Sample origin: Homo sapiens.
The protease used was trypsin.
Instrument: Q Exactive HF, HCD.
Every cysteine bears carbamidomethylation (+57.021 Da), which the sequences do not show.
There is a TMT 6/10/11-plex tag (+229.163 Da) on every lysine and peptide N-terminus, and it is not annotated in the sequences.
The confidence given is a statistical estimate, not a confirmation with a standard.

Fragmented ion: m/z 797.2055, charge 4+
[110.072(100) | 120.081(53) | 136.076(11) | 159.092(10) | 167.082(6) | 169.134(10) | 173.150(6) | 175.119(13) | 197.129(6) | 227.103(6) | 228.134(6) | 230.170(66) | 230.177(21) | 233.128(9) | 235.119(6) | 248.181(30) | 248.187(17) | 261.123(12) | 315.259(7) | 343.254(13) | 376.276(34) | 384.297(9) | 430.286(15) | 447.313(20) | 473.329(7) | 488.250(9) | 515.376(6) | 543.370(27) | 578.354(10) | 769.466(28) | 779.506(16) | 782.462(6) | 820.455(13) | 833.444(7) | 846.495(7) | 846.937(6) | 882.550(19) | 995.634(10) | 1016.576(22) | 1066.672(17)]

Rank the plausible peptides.
1) ISIPELLAHPYVQIQTHPVNQMAK, probability 99%

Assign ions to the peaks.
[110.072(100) immonium H | 120.081(53) n/a | 136.076(11) immonium Y | 159.092(10) n/a | 167.082(6) n/a | 169.134(10) int PV-CO | 173.150(6) n/a | 175.119(13) n/a | 197.129(6) int PV | 227.103(6) int PE | 228.134(6) int VQ | 230.170(66) intact tag | 230.177(21) n/a | 233.128(9) int PY-CO | 235.119(6) int HP | 248.181(30) n/a | 248.187(17) n/a | 261.123(12) int PY | 315.259(7) a1 | 343.254(13) b1 | 376.276(34) y1 | 384.297(9) n/a | 430.286(15) b2 | 447.313(20) y2 | 473.329(7) n/a | 488.250(9) int PYVQ | 515.376(6) a3 | 543.370(27) b3 | 578.354(10) y3 | 769.466(28) b5 | 779.506(16) n/a | 782.462(6) n/a | 820.455(13) y5 | 833.444(7) n/a | 846.495(7) n/a | 846.937(6) n/a | 882.550(19) b6 | 995.634(10) b7 | 1016.576(22) y7 | 1066.672(17) b8]

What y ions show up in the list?
y1, y2, y3, y5 and y7.

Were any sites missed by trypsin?
No, none.

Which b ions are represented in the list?
b1, b2, b3, b5, b6, b7 and b8.

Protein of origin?
Dual specificity protein kinase TTK (TTK, P33981), residues 780 to 803.